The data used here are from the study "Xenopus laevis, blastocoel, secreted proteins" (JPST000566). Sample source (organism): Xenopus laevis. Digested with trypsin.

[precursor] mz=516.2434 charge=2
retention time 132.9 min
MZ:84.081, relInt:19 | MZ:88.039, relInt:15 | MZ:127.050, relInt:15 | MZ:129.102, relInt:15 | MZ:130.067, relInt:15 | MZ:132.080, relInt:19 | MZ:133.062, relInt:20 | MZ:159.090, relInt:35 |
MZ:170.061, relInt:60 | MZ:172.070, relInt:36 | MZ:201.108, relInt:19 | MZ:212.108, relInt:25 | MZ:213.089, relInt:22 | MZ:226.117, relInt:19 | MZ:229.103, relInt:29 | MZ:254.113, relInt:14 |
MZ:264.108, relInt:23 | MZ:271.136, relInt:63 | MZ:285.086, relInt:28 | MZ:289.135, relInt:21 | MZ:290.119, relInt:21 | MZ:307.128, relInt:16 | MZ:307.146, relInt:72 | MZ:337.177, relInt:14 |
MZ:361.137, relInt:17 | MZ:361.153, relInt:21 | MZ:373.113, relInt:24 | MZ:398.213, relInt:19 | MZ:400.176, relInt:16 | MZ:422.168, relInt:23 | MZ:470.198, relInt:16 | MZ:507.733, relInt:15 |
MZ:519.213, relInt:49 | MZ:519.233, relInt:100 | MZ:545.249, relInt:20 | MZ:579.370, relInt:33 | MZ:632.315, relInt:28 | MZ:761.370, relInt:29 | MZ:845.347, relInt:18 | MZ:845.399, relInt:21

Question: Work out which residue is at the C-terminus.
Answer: Lysine, written K.

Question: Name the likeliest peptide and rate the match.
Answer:
#1 NGVEIPDC(cam)K, probability 90%

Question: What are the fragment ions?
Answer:
* 307.146 = y2
* 422.168 = y3
* 519.233 = y4
* 632.315 = y5
* 761.370 = y6
* 172.070 = b2
* 271.136 = b3
* 400.176 = b4
* 129.102 = y1-H2O
* 289.135 = y2-H2O
* 290.119 = y2-NH3
* 254.113 = b3-NH3
* 507.733 = parent-NH3++
* 373.113 = int. PDC(cam)
* 84.081 = immonium K-NH3
* 88.039 = immonium D

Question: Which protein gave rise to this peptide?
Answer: Beta-2-microglobulin (b2m, Q9IA97), residues 60 to 68; it is shared, with other genes numbering 1.

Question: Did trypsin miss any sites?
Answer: The peptide contains none.

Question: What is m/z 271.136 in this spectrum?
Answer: m/z 271.136, ion b3, the first 3 residues (NGV), charge 1+.

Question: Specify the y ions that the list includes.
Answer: y2, y3, y4, y5 and y6.